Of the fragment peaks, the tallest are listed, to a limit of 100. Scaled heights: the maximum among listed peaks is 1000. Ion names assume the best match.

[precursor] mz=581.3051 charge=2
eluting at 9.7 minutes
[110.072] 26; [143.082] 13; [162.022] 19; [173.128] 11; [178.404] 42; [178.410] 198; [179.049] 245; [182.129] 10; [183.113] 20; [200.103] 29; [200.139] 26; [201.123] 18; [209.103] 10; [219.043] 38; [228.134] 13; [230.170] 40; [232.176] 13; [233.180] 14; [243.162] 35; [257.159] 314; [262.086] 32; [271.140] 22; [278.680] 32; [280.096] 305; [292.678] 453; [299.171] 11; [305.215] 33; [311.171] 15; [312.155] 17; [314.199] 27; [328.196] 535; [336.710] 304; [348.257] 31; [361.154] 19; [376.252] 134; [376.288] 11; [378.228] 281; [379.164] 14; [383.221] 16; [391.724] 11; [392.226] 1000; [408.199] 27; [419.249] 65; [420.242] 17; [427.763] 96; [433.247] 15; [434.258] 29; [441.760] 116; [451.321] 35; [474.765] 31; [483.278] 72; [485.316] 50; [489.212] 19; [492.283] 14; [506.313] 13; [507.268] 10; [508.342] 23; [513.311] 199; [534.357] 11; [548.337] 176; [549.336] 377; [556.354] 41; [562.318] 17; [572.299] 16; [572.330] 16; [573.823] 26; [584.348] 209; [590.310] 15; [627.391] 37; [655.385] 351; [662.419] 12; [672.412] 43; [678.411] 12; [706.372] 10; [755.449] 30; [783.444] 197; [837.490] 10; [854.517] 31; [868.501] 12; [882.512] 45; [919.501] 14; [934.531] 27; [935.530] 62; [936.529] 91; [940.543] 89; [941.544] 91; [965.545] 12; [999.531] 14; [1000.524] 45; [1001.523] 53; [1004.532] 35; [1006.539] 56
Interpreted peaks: 179.049 [y1 +C[Carbamidomethyl]]; 280.096 [y2 +T]; 379.164 [y3 +V]; 376.252 [b1 +[TMTpro]-A]; 513.311 [b2 +H]; 584.348 [b3 +A]; 655.385 [b4 +A]; 328.196 [b4^2+]; 783.444 [b5 +Q]; 392.226 [b5^2+]; 882.512 [b6 +V]; 441.760 [b6^2+]; 492.283 [b7^2+ +T]; 262.086 [y2-H2O]; 361.154 [y3-H2O]; 489.212 [y4-H2O]; 383.221 [b5-H2O^2+]; 433.247 [b6-NH3^2+]; 965.545 [b7-H2O]; 483.278 [b7-H2O^2+]; 348.257 [a1]; 485.316 [a2]; 556.354 [a3]; 627.391 [a4]; 755.449 [a5]; 854.517 [a6]; 572.299 [prec-H2O^2+]; 143.082 [internal AA]; 173.128 [internal VT-CO]; 183.113 [internal VT-H2O]; 200.103 [internal AQ]; 200.139 [internal QV-CO]; 201.123 [internal VT]; 209.103 [internal HA]; 228.134 [internal QV]; 271.140 [internal AAQ]; 299.171 [internal AQV]; 408.199 [internal HAAQ]; 110.072 [imm H]; 305.215 [whole tag]
Sequence: [TMTpro]-AHAAQVTC[Carbamidomethyl]
Match confidence: secure, 99%
Runners-up: n/a
Modified residues: a TMTpro tag on the N-terminus and carbamidomethylation on C8
Chemical formula: C42[13C]7H81N13[15N]2O15S
Mass error: +2.0 ppm
Backbone bonds with an ion: 7 of 7
Source protein: Methylosome protein WDR77 (WDR77, Q9BQA1)
Location: 165-172
Protein's organism: Homo sapiens
Peptide ends: one end was not made by the enzyme

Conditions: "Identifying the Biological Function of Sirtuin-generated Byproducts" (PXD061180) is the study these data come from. Species of origin: Homo sapiens. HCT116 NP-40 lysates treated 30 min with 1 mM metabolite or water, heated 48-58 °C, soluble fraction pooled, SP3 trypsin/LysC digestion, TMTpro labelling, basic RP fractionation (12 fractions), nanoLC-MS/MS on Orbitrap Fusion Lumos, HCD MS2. Sample conditions: strain: HCT116; material: cell lysate; extract: soluble fraction after 48-58 °C heat gradient; multiplexed treatments: water control, O-acetyl-ADP-ribose, ADP-ribose, nicotinamide, NAD, AMP (1 mM each). The digestion used trypsin. Note that the data were acquired on Orbitrap Fusion Lumos with HCD fragmentation.